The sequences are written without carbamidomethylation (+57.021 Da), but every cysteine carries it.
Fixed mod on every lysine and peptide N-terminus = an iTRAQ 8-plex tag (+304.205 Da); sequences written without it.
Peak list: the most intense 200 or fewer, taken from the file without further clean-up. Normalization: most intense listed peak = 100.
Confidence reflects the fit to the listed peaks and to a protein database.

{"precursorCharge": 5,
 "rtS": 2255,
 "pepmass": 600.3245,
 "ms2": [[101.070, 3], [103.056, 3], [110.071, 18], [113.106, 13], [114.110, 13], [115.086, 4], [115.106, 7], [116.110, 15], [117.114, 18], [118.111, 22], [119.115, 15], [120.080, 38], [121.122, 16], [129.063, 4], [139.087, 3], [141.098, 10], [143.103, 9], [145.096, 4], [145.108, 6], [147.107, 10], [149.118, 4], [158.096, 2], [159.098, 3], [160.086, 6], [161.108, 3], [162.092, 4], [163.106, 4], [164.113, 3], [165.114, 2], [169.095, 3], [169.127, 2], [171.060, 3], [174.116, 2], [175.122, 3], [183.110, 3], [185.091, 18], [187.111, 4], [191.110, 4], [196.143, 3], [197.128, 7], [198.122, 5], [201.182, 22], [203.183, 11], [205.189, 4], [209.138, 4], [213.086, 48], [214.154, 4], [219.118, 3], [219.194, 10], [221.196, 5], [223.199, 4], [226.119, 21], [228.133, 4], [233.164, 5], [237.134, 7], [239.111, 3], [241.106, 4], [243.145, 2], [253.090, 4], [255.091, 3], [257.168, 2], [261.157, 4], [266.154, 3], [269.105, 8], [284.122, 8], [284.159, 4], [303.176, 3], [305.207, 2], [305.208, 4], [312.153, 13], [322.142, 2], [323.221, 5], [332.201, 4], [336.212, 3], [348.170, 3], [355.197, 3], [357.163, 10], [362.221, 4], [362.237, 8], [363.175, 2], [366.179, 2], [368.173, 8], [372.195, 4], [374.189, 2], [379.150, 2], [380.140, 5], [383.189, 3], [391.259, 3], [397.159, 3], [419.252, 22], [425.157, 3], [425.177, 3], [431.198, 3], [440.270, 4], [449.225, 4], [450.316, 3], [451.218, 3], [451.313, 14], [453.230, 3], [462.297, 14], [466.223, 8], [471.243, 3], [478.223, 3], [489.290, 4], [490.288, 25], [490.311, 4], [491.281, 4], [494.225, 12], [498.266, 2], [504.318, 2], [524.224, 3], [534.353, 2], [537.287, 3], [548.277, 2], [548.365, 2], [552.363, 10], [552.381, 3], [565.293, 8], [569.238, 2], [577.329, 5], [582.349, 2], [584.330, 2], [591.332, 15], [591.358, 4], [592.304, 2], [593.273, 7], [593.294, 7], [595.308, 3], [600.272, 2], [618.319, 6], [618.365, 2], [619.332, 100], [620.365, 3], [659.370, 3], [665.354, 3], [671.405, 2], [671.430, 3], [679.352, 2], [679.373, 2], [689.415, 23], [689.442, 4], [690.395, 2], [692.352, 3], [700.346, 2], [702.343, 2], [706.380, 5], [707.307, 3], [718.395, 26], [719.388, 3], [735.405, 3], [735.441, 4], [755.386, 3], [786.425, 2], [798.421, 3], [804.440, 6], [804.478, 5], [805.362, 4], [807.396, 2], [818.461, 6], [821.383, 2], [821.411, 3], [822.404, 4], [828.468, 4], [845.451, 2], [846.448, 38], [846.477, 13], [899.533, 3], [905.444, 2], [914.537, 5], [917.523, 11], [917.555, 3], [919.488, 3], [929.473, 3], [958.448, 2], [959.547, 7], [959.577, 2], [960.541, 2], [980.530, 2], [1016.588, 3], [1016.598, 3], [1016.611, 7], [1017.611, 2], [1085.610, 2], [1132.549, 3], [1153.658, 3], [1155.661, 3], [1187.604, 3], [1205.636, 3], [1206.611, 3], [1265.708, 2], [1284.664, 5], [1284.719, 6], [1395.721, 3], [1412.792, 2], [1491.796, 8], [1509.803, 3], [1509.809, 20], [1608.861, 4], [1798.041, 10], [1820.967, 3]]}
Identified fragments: 451.313 y1; 552.363 y2; 689.415 y3; 804.440 y4; 917.523 y5; 1016.611 y6; 1153.658 y7; 577.329 y7++; 1284.719 y8; 1509.809 y10; 1608.861 y11; 1820.967 y13; 362.237 b1; 419.252 b2; 490.288 b3; 619.332 b4; 718.395 b5; 846.448 b6; 959.547 b7; 534.353 y2-H2O; 671.405 y3-H2O; 336.212 y3-H2O++; 786.425 y4-H2O; 899.533 y5-H2O; 1395.721 y9-NH3; 1491.796 y10-H2O; 391.259 a2; 462.297 a3; 591.332 a4; 818.461 a6; 169.095 int AP; 185.091 int PD-CO; 197.128 int VP; 209.138 int HV-CO; 213.086 int PD; 228.133 int VQ; 233.164 int IF-CO; 237.134 int HV; 239.111 int HT; 253.090 int DH; 261.157 int IF; 269.105 int MH; 284.122 int APD; 312.153 int PDV; 368.173 int MHV; 383.189 int APDV; 397.159 int QMH; 101.070 imm(Q); 110.071 imm(H); 305.208 intact tag; 113.106 reporter; 114.110 reporter; 115.106 reporter; 116.110 reporter; 117.114 reporter; 118.111 reporter; 119.115 reporter; 121.122 reporter; 960.541 b7 iso1; 1017.611 y6 iso1
ID: GGAEVQIFAPDVPQMHVIDHTK
Estimated probability: 99%
Chemical formula: C120[13C]14H213N35[15N]2O38S
Theoretical neutral mass: 2996.6003 Da
Error: -4.7 ppm
Matched intensity: 54%
Bonds covered: 18 of 21
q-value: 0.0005
Neutral mass: 2996.586 Da

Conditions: This sample is of Mus musculus origin. Conditions of this sample: material: cultured fibroblast cells; time: 24 h treatment; medium: DMEM with 10% fetal bovine serum; mixed in run: normal NIH-3T3 and Ras-transformed NIH-3T3 cells treated with vehicle (DMSO), geldanamycin, PU-H71 or pochoxime A. Digest: trypsin. What were the spectra measured on? TripleTOF 5600.